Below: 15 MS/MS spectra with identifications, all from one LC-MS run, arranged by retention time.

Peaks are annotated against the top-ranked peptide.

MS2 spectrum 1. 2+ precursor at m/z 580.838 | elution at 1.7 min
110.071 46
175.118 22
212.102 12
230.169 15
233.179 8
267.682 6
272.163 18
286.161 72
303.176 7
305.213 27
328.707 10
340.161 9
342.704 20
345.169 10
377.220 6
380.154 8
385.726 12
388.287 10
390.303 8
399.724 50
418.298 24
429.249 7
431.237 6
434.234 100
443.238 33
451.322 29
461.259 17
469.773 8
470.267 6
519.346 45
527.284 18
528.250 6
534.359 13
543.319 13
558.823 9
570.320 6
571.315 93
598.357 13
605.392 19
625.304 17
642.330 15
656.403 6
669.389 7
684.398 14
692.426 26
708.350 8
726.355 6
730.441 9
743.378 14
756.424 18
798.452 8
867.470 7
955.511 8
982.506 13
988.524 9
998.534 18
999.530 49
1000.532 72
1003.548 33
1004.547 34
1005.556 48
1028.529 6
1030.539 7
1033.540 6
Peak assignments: y1 at 175.118; y2 at 303.176; tag ion at 305.213; a1 at 390.303; b1 at 418.298; y3 at 431.237; b2 at 519.346; y4-NH3 at 528.250; y5-NH3 at 625.304; y5 at 642.330; y6-NH3 at 726.355; b4 at 730.441; y6 at 743.378
Top hit: (+304.21)-LTPNQQR
Estimated probability: 0.90

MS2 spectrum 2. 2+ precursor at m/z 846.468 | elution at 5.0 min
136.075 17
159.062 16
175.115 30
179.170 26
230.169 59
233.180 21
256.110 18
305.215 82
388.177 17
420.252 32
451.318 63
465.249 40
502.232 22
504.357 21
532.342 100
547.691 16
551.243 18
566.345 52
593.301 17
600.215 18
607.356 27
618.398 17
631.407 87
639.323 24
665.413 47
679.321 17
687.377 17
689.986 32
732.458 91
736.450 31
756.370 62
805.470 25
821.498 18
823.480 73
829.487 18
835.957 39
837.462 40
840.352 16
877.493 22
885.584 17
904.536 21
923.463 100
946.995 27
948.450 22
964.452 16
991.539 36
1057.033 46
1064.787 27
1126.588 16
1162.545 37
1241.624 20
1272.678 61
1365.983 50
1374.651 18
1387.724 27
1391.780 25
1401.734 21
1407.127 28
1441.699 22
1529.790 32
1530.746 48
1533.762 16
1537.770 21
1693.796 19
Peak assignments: imm(Y) at 136.075; tag ion at 305.215; y1 at 451.318; b1 at 465.249; y2 at 566.345; b2 at 593.301; y3 at 665.413; y4 at 736.450; b3 at 756.370; y5-H2O at 805.470; y5 at 823.480; precursor-H2O++ at 837.462; b7 at 1126.588; b8 at 1241.624
Top hit: (+304.21)-C(+57.02)QYISAVDK(+304.21)
Estimated probability: 0.99

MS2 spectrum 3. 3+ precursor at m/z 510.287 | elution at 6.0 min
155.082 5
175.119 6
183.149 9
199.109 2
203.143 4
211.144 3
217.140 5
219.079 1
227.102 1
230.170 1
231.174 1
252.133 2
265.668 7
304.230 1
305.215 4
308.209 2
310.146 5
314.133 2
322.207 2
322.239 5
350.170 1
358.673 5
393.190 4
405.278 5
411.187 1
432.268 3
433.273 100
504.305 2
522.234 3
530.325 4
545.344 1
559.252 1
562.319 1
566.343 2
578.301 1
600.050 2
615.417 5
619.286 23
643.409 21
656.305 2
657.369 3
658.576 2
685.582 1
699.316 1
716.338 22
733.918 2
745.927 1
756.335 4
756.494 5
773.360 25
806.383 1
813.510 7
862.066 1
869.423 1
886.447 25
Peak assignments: int(GP) at 155.082; y1 at 175.119; int(PL-CO) at 183.149; int(PE-CO) at 199.109; int(PL) at 211.144; int(SM) at 219.079; int(PE) at 227.102; int(GPP) at 252.133; tag ion at 305.215; y5++ at 310.146; int(PES) at 314.133; y6++ at 358.673; y3 at 393.190; a1 at 405.278; int(PPES) at 411.187; b1 at 433.273; y4 at 522.234; b2 at 530.325; a3 at 615.417; y5 at 619.286; b3 at 643.409; y6-NH3 at 699.316; y6 at 716.338; y7-NH3 at 756.335; b4 at 756.494; y7 at 773.360; b5 at 813.510; y8-NH3 at 869.423; y8 at 886.447
Top hit: (+304.21)-QPLLGPPESMR
Estimated probability: 0.99

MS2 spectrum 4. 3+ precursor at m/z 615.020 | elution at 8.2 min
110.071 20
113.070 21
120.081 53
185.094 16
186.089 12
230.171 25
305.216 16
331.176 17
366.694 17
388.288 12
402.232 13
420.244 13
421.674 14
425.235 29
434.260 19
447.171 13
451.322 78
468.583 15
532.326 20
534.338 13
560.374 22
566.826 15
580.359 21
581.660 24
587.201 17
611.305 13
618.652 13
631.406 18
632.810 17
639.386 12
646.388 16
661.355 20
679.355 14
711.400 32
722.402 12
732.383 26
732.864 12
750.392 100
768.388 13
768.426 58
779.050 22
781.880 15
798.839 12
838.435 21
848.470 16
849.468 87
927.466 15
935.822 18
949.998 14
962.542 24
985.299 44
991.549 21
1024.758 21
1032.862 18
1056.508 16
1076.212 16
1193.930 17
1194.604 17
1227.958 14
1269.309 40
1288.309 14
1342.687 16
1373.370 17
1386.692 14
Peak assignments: y1 at 451.322; y2 at 580.359; b4-H2O at 661.355; b4 at 679.355; y3 at 711.400; a5 at 722.402; b5-H2O at 732.383; b5 at 750.392; y4 at 768.426; b6 at 849.468; b7 at 962.542
Top hit: (+304.21)-TEGSAVILGMEK(+304.21)
Estimated probability: 0.99

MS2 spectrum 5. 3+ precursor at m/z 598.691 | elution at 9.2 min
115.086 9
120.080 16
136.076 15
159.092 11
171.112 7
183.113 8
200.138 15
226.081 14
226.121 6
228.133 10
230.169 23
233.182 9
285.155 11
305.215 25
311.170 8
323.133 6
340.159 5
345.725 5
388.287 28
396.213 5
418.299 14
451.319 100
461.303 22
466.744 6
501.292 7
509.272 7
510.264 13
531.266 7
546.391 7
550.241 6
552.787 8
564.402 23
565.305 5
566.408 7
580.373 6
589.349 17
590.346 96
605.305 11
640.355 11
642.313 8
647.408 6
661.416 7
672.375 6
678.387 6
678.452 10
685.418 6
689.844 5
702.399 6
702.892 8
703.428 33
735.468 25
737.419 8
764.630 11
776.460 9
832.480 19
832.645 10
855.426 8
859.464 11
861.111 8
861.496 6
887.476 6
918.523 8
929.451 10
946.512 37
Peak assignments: int(LG) at 171.112; int(NL-CO) at 200.138; int(NL) at 228.133; int(NLG) at 285.155; tag ion at 305.215; y1 at 451.319; b2 at 461.303; y2-H2O at 546.391; y2 at 564.402; b3 at 590.346; y3-NH3 at 661.416; y3 at 678.452; b4-H2O at 685.418; b4 at 703.428; y4 at 735.468; b5 at 832.480; a6 at 918.523; b6 at 946.512
Top hit: (+304.21)-GVEIENLGNLK(+304.21)
Estimated probability: 0.99

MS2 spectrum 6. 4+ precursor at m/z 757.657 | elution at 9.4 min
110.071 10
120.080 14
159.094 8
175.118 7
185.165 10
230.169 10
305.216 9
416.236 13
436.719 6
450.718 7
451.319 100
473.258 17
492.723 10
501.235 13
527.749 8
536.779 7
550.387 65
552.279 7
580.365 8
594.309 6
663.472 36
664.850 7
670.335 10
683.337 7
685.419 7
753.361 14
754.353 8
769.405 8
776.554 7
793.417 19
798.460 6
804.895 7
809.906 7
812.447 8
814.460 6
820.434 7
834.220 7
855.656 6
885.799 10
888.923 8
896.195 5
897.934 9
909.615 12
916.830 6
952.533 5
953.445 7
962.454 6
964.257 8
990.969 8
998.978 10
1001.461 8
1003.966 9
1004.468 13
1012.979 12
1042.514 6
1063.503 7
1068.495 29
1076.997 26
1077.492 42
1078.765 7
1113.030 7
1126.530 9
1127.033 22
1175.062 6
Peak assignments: imm(H) at 110.071; imm(F) at 120.080; tag ion at 305.216; y1 at 451.319; y2 at 550.387; b2 at 552.279; y3 at 663.472; y4 at 776.554; b14-NH3++ at 888.923; b15-NH3++ at 953.445; b6 at 1001.461; b16-NH3++ at 1003.966; b16-NH3++ M+1 at 1004.468; b17-NH3++ at 1068.495; b17++ at 1076.997; b17++ M+1 at 1077.492; b18++ at 1126.530; b18++ M+1 at 1127.033
Top hit: (+304.21)-SC(+57.02)SNFTAQALNHGTETEVLLVK(+304.21)
Estimated probability: 0.90

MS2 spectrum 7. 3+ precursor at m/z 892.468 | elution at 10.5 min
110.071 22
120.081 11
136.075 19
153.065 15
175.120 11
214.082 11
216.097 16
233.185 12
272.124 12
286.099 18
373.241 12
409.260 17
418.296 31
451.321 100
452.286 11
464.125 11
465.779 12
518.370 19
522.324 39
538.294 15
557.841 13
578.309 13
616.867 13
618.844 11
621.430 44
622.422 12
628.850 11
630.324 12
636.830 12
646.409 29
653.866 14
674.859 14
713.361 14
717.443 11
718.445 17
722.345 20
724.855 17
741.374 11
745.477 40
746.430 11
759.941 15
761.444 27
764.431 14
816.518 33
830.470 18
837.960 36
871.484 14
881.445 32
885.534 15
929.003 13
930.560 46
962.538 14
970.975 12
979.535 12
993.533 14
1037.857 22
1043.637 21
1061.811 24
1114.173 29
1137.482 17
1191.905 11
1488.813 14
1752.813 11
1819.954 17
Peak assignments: b1 at 418.296; y1 at 451.321; y3 at 621.430; b3 at 646.409; y4-H2O at 718.445; b4 at 745.477; b5 at 816.518; b6 at 930.560; y6 at 979.535; b7 at 1043.637
Top hit: (+304.21)-LVEVANLAC(+57.02)SM(+15.99)STNEDGIK(+304.21)
Estimated probability: 0.99

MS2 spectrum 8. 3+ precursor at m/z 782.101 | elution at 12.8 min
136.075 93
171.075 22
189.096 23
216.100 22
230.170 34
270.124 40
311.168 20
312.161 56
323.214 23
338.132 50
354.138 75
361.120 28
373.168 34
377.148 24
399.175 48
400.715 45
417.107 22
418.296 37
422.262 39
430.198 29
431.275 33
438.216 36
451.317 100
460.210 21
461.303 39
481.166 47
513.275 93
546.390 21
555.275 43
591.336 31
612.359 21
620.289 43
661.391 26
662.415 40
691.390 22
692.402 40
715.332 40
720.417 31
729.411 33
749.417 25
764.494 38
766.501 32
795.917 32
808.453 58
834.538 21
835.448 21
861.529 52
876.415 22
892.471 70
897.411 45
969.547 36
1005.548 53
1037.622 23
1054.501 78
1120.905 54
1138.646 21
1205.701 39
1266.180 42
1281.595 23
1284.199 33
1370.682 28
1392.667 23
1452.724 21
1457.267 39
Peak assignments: imm(Y) at 136.075; int(SGLD) at 373.168; b1 at 418.296; y5-H2O++ at 422.262; y5++ at 431.275; y1 at 451.317; b4 at 691.390; y4 at 764.494; b6 at 835.448; y5 at 861.529; b7 at 892.471; b8 at 1005.548; b11 at 1370.682
Top hit: (+304.21)-LEGSGSGLDSYLPELAK(+304.21)
Estimated probability: 0.99

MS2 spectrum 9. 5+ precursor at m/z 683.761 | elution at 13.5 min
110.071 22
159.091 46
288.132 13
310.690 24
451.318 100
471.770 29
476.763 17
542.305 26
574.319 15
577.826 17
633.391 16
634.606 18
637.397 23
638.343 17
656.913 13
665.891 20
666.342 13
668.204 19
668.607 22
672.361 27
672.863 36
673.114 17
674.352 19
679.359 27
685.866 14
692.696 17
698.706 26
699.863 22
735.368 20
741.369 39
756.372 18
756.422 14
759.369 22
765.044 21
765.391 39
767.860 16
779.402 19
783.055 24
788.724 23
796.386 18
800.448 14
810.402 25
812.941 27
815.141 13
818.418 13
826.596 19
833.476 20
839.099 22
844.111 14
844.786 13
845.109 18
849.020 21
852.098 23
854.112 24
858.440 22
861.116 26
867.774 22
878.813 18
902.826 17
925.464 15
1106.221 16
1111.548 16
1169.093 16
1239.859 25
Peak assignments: imm(H) at 110.071; imm(W) at 159.091; y2-NH3++ at 310.690; y1 at 451.318; b6-H2O++ at 476.763; b7++ at 542.305; b8++ at 577.826; y2 at 637.397; b10++ at 699.863; b18+++ at 741.369; b19+++ at 765.044; b20+++ at 788.724; b12++ at 812.941; b5 at 833.476; b18++ at 1111.548
Top hit: (+304.21)-VDTVNHLADELINSGHSDAATIAEWK(+304.21)
Estimated probability: 0.90

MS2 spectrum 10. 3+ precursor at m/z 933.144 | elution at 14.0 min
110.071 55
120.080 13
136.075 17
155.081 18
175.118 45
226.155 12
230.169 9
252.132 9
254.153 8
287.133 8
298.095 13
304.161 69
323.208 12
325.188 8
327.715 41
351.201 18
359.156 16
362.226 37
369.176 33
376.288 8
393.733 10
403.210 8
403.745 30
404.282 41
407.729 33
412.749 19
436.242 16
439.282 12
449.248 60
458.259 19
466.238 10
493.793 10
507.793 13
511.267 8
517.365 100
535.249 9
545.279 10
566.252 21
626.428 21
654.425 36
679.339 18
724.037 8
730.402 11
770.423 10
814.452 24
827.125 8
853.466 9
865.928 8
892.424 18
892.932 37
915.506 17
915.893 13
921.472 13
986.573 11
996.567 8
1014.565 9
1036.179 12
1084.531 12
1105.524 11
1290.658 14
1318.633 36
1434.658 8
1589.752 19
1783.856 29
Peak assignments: imm(H) at 110.071; imm(F) at 120.080; imm(Y) at 136.075; int(PG) at 155.081; y1 at 175.118; int(PPG) at 252.132; y2-NH3 at 287.133; int(HC(+57.02)) at 298.095; y2 at 304.161; b3++ at 327.715; int(VPPG) at 351.201; int(GVDS) at 359.156; int(PGVD) at 369.176; a1 at 376.288; b1 at 404.282; b4++ at 407.729; b5-H2O++ at 449.248; b5++ at 458.259; b6++ at 507.793; b2 at 517.365; y4 at 566.252; a3 at 626.428; b3 at 654.425; y5 at 679.339; b4 at 814.452; y15++ at 892.424; y15++ M+1 at 892.932; b5 at 915.506; y7 at 921.472; a6 at 986.573; b6-H2O at 996.567; b6 at 1014.565; y8 at 1084.531; y10 at 1318.633; y13 at 1589.752; y15 at 1783.856
Top hit: (+304.21)-VIHC(+57.02)TVPPGVDSFYLEIFDER
Estimated probability: 0.99

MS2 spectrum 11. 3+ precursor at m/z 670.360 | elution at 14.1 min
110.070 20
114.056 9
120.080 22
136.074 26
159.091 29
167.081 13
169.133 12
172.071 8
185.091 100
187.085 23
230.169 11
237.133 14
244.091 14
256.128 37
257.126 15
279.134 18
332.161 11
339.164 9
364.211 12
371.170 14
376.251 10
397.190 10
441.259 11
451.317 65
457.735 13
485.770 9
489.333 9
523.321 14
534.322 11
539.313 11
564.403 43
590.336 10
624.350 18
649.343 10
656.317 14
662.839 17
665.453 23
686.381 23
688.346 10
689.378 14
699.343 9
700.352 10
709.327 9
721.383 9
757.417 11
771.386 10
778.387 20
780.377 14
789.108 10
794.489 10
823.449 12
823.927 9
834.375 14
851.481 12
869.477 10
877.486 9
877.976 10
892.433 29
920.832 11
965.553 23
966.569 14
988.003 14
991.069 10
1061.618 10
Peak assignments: b1 at 114.056; imm(F) at 120.080; imm(W) at 159.091; b2-H2O at 167.081; b2 at 185.091; b3 at 256.128; int(PSF) at 332.161; b4-H2O at 339.164; y1 at 451.317; y2 at 564.403; y8-NH3++ at 624.350; y3 at 665.453; int(PSFWLG) at 688.346; y4 at 794.489; y13++ at 877.486; y6 at 965.553; y7-NH3 at 1061.618
Top hit: (+42.01)-AAATGPSFWLGNETLK(+304.21)
Estimated probability: 0.99

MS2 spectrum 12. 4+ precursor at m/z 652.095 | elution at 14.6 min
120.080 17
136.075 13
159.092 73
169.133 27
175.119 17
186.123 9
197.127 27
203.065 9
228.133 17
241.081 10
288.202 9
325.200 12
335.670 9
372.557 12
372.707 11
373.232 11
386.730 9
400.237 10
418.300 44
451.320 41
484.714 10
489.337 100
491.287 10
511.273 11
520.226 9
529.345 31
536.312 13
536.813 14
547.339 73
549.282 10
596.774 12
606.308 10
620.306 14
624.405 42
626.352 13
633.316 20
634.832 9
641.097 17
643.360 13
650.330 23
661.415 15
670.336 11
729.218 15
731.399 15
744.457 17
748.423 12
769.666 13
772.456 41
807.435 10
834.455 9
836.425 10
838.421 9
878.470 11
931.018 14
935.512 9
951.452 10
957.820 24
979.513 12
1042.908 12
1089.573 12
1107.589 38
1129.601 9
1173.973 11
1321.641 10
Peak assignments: imm(W) at 159.092; y1 at 175.119; b1 at 418.300; b2 at 547.339; y4 at 549.282; y5 at 650.330; y6-H2O at 731.399; a4 at 744.457; b4 at 772.456; y7 at 836.425; y8 at 951.452; y11 at 1321.641
Top hit: (+304.21)-LEPQWINVLQEDSVTLTC(+57.02)R
Estimated probability: 0.99

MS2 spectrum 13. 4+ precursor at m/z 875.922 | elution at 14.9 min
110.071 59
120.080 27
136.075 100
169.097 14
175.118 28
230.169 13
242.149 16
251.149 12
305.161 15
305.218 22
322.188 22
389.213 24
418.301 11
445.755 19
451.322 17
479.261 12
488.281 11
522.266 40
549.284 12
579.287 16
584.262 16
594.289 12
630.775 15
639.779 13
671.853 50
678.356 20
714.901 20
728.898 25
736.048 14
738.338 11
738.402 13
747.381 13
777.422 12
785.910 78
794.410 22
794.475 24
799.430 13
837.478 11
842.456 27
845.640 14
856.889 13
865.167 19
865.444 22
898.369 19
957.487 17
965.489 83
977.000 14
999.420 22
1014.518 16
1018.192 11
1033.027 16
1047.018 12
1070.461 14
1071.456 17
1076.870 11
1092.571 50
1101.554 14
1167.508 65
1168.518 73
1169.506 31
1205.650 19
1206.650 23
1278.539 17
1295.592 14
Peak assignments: imm(H) at 110.071; imm(F) at 120.080; imm(Y) at 136.075; int(PA) at 169.097; y1 at 175.118; int(IQ) at 242.149; int(IH) at 251.149; y2-NH3 at 305.161; y2 at 322.188; int(DIHI) at 479.261; y4 at 522.266; b2 at 579.287; y10++ at 584.262; y11-NH3++ at 639.779; b9++ at 671.853; b3 at 678.356; y6 at 738.338; b4 at 777.422; b11++ at 785.910; b12++ at 842.456; y7 at 898.369; b14++ at 965.489; y8 at 999.420; b15++ at 1047.018; y9 at 1070.461; y9 M+1 at 1071.456; b7 at 1092.571; y10 at 1167.508; y10 M+1 at 1168.518; b8 at 1205.650; b8 M+1 at 1206.650; y11-NH3 at 1278.539
Top hit: (+304.21)-NC(+57.02)VVLSDIHIDIMDYIQPATC(+57.02)TDAEFR
Estimated probability: 0.99

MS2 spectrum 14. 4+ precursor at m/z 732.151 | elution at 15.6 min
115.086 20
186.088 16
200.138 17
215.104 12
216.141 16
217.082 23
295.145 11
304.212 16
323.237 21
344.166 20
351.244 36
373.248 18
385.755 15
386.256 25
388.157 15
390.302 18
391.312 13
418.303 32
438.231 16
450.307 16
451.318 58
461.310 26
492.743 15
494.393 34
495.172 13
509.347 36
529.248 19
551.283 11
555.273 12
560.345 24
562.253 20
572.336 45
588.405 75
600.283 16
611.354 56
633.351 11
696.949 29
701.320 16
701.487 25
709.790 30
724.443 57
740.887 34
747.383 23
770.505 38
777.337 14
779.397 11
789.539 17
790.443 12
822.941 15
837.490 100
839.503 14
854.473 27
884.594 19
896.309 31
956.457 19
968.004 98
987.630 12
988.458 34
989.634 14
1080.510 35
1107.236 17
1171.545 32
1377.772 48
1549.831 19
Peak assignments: a1 at 390.302; b1 at 418.303; y1 at 451.318; b3 at 588.405; y2 at 611.354; b4 at 701.487; y3 at 724.443; b5-H2O at 770.505; b10 at 1377.772
Top hit: (+304.21)-IAVLSLSEMEPQDLELELC(+57.02)K(+304.21)
Estimated probability: 0.90

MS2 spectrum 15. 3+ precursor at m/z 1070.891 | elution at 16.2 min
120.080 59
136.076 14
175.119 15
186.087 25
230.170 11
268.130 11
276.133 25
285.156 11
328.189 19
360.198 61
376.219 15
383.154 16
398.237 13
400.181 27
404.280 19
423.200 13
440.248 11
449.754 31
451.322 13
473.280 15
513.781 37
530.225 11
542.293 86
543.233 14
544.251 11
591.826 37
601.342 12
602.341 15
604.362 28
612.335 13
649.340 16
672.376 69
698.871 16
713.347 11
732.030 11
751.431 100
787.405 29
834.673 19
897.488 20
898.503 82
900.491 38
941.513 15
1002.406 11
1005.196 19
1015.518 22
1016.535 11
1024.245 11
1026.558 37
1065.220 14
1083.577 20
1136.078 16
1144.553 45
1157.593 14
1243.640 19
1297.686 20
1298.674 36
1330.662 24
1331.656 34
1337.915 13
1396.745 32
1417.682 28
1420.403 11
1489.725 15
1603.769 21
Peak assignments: imm(F) at 120.080; y1 at 175.119; int(QG) at 186.087; int(FQ) at 276.133; int(QGV) at 285.156; int(DVI) at 328.189; y3 at 360.198; int(IVNA) at 398.237; int(QGVD) at 400.181; b1 at 404.280; int(FFQ) at 423.200; y4 at 473.280; y6 at 601.342; b3 at 604.362; y7 at 672.376; b4 at 751.431; y8 at 787.405; b5 at 898.503; y9 at 900.491; y10 at 1015.518; b6 at 1026.558; precursor-NH3+++ at 1065.220; b7 at 1083.577; y11 at 1144.553; y12 at 1243.640; b9 at 1297.686; y13 at 1330.662; y13 M+1 at 1331.656; b10 at 1396.745; y14 at 1417.682
Top hit: (+304.21)-VAEFFQGVDVIVNASSVEDIDAGAIGQR
Estimated probability: 0.99

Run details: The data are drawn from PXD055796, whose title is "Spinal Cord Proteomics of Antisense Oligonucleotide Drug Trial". The specimen is from Homo sapiens. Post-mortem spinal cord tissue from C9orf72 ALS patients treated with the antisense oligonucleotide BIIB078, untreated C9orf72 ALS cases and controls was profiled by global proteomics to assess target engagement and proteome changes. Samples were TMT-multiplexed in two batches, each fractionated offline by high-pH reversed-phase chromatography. Conditions of this sample: run type: fraction series; material: spinal cord tissue; extract: high-pH reversed-phase peptide fraction; fraction: 87. Proteins were cut into peptides with trypsin. Precursors were fragmented using HCD; instrument: Orbitrap Astral.